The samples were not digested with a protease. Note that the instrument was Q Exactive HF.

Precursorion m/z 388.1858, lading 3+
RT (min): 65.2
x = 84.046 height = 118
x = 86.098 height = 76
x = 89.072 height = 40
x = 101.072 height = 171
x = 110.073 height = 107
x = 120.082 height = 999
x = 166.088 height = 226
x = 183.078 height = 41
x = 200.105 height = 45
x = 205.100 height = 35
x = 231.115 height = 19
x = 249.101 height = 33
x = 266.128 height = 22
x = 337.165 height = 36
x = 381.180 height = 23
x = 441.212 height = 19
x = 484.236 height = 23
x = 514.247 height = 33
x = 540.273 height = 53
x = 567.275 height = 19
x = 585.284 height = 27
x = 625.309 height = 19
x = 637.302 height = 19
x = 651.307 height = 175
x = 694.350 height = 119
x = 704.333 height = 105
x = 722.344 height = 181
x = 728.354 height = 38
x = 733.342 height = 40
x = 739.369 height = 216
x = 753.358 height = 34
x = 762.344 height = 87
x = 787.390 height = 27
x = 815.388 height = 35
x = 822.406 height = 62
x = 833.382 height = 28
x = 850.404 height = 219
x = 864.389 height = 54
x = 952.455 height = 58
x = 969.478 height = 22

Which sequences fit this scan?
AQHFTHQFF
Posterior probability: 0.99

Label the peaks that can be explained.
immonium F 120.08, y(1) 166.09, b(7) 850.40, b(6) 722.34, immonium Q 101.07, a(6) 694.35, immonium Q-NH3 84.05, immonium H 110.07, b(6)-H2O 704.33, a(7) 822.41, b(2) 200.11, b(2)-NH3 183.08, b(3) 337.17, internal QHFT 514.25, b(7)-NH3 833.38, b(5) 585.28, b(4) 484.24, internal QH 266.13, b(5)-H2O 567.28

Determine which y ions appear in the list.
y1.

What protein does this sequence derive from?
Prostaglandin G/H synthase 1 (PTGS1, P23219), residues 201 to 209 (shared; other genes: 1).

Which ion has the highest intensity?
m/z 120.082 corresponds to immonium F, i.e. the immonium ion of phenylalanine.

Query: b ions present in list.
b2, b3, b4, b5, b6 and b7.